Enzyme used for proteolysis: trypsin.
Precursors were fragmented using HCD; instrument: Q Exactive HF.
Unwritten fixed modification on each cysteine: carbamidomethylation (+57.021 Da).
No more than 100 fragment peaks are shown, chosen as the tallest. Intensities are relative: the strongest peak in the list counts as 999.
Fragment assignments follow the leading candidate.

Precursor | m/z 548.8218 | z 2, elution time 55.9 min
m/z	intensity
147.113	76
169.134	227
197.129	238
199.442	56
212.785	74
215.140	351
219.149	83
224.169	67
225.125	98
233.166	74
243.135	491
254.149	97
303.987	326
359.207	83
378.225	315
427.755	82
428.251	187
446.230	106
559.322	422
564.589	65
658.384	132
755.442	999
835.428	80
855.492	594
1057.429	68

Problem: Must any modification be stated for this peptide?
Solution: No, none to report.

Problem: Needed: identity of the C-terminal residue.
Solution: Arginine, symbol R.

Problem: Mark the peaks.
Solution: y3 +PSR = 359.21 | y5 +TV = 559.32 | y6 +V = 658.38 | y7 +P = 755.44 | y7²⁺ = 378.23 | y8²⁺ +V = 427.76 | b2 +EI = 243.14 | b2-H2O = 225.13 | a2 = 215.14 | int(VP-CO) = 169.13 | int(VP) = 197.13

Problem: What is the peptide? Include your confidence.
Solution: EIVPVTVPSR
Reliability: high, 99%
Other possibilities: none close

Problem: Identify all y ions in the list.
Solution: y3, y5, y6, y7 and y8.

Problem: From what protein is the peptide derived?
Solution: Acetyl-CoA acetyltransferase, cytosolic isoform X1 (acat2, A0AC58I1Y5), residues 77 to 86.

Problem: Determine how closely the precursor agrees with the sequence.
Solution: Error in ppm: +0.2 (calculated m/z 548.8217).

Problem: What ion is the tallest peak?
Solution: The ion y7 accounts for m/z 755.442: the last 7 residues (PVTVPSR), charge 1+.